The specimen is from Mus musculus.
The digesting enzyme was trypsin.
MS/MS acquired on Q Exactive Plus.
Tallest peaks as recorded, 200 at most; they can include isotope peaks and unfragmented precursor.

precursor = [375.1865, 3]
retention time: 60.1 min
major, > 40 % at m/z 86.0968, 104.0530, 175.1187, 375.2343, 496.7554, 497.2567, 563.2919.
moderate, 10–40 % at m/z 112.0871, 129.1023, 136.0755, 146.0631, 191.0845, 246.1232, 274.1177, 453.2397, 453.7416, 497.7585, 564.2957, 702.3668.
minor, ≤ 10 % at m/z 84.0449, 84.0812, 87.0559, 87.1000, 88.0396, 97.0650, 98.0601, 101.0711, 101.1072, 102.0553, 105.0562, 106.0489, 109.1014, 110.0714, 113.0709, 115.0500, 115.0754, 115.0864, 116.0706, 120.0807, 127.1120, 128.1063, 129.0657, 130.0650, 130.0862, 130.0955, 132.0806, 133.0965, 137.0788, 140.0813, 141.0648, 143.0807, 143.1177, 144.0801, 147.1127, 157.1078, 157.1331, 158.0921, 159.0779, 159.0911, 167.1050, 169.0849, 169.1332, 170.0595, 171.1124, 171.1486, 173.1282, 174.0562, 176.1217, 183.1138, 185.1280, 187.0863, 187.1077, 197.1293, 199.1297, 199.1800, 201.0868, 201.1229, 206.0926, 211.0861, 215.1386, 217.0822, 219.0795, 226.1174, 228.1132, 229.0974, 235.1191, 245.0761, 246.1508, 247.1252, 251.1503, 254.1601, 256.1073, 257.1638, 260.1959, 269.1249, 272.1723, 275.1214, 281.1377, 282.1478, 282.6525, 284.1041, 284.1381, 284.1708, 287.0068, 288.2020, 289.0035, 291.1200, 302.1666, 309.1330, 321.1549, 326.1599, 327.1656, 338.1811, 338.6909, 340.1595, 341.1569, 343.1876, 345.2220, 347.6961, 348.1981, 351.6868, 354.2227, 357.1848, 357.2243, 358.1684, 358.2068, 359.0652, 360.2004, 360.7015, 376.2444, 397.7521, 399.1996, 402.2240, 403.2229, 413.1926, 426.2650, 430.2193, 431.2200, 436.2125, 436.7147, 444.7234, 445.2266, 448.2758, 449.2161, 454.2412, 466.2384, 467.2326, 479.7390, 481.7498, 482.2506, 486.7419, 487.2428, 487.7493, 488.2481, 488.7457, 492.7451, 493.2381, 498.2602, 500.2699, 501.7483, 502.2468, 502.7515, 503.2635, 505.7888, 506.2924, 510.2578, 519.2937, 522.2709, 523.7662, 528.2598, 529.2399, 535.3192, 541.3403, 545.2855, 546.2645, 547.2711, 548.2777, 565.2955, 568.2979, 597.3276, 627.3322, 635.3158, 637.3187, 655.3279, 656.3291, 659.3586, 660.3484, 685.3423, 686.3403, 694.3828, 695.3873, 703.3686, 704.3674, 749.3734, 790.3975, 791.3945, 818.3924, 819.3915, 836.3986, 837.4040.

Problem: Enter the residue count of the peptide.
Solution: A total of 8 residues.

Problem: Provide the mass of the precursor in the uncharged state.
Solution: 1122.538 Da, found by subtracting 1.00728 from the m/z and multiplying the difference by 3.

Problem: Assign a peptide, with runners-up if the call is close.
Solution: MSWRPQYR
ID confidence: very high, 99%

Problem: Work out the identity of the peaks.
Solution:
* 175.1187 = y1
* 338.1811 = y2
* 466.2384 = y3
* 563.2919 = y4
* 282.1478 = y4^2+
* 360.2004 = y5^2+
* 453.2397 = y6^2+
* 496.7554 = y7^2+
* 219.0795 = b2
* 157.1078 = y1-18
* 158.0921 = y1-17
* 321.1549 = y2-17
* 449.2161 = y3-17
* 545.2855 = y4-18
* 546.2645 = y4-17
* 702.3668 = y5-17
* 351.6868 = y5-17^2+
* 444.7234 = y6-17^2+
* 487.7493 = y7-18^2+
* 191.0845 = a2
* 226.1174 = internal PQ
* 246.1232 = internal SW-28
* 254.1601 = internal RP
* 256.1073 = internal SW-18
* 274.1177 = internal SW
* 343.1876 = internal WR
* 430.2193 = internal SWR
* 568.2979 = internal WRPQ
* 84.0449 = immonium Q-17
* 101.0711 = immonium Q
* 104.0530 = immonium M
* 112.0871 = immonium R-17
* 136.0755 = immonium Y
* 159.0911 = immonium W
* 105.0562 = immonium M isotope
* 137.0788 = immonium Y isotope
* 176.1217 = y1 isotope
* 247.1252 = internal SW-28 isotope
* 275.1214 = internal SW isotope
* 282.6525 = y4^2+ isotope
* 360.7015 = y5^2+ isotope
* 431.2200 = internal SWR isotope
* 445.2266 = y6-17^2+ isotope
* 453.7416 = y6^2+ isotope
* 454.2412 = y6^2+ 2nd isotope
* 497.2567 = y7^2+ isotope
* 497.7585 = y7^2+ 2nd isotope
* 498.2602 = y7^2+ 3rd isotope
* 547.2711 = y4-17 isotope
* 548.2777 = y4-17 2nd isotope
* 564.2957 = y4 isotope
* 565.2955 = y4 2nd isotope
* 703.3686 = y5-17 isotope
* 704.3674 = y5-17 2nd isotope

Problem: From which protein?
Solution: Coronin-2B (Coro2b, Q8BH44), residues 6 to 13.